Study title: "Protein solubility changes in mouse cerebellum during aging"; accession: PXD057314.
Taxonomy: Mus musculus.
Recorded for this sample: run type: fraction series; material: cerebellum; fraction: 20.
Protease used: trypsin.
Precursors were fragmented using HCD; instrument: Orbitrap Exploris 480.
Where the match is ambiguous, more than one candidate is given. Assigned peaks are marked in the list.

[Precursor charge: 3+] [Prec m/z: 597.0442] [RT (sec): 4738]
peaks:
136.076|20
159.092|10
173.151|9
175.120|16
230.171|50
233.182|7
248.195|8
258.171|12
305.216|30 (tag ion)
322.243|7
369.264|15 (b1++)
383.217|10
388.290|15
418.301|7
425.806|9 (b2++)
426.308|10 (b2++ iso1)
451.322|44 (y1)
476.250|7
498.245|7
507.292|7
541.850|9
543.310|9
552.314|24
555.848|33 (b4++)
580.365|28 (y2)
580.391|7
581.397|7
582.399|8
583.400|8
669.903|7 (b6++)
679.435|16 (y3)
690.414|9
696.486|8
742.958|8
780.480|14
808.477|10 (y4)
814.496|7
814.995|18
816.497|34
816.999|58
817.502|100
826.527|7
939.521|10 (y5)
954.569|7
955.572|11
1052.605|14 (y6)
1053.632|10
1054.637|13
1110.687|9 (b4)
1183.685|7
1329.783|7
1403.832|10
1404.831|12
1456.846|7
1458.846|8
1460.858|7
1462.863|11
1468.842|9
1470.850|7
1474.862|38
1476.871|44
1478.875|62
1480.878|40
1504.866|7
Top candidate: [TMTpro]-K[TMTpro]LMEVEK[TMTpro]
Probability: 0.99
PTMs: a TMTpro tag on the N-terminus, a TMTpro tag on K1 and a TMTpro tag on K7 | Explained intensity: 22% | Backbone bonds with an ion: 6 of 6 | Protein match: Nucleoprotein TPR (Tpr, F6ZDS4) | Position in protein: 1081-1087 | Neutral mass: 1788.111 Da